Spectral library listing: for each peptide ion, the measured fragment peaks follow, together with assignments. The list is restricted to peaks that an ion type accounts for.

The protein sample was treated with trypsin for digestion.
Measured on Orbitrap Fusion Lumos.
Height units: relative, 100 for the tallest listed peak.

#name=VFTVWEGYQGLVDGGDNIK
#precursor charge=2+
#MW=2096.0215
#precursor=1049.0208
M/Z | intensity | Ion
--- | --- | ---
159.092 | 28 | Imm-W
171.113 | 12 | internal GL
173.129 | 15 | internal TV-CO
201.123 | 29 | internal TV
213.160 | 11 | internal LV
219.149 | 48 | a2
228.133 | 12 | internal NI
230.076 | 11 | internal DN
231.115 | 21 | internal FT-H2O
247.144 | 63 | b2
249.124 | 17 | internal FT
286.156 | 17 | internal VW
316.129 | 28 | internal WE
330.182 | 100 | b3-H2O
348.192 | 59 | b3
373.149 | 12 | internal WEG
374.241 | 15 | y3
429.251 | 26 | b4-H2O
534.269 | 14 | internal FTVW
603.310 | 76 | y6
718.336 | 57 | y7
817.403 | 40 | y8
987.512 | 62 | y10
1098.548 | 20 | y11-NH3
1278.648 | 21 | y12
1335.656 | 62 | y13
1464.694 | 29 | y14
1465.703 | 30 | y14+i
1650.785 | 25 | y15
1651.777 | 38 | y15+i
END
Probability correct: 99%

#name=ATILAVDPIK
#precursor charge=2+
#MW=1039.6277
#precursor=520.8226
M/Z | intensity | Ion
--- | --- | ---
129.102 | 48 | y1-H2O
130.086 | 14 | y1-NH3
145.097 | 17 | a2
147.113 | 36 | y1
155.082 | 14 | b2-H2O
173.092 | 25 | b2
268.165 | 45 | b3-H2O
286.177 | 20 | b3
357.251 | 93 | y3
472.277 | 19 | y4
571.345 | 25 | y5
642.384 | 100 | y6
755.468 | 99 | y7
868.552 | 32 | y8
END
Probability correct: 99%

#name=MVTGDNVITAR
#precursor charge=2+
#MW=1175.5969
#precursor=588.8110
M/Z | intensity | Ion
--- | --- | ---
175.119 | 45 | y1
203.122 | 79 | a2
231.117 | 26 | b2
304.167 | 10 | a3
347.208 | 11 | y3
460.291 | 13 | y4
579.811 | 68 | precursor-H2O²⁺
673.405 | 19 | y6
788.429 | 10 | y7
845.455 | 34 | y8
946.503 | 100 | y9
END
Probability correct: 90%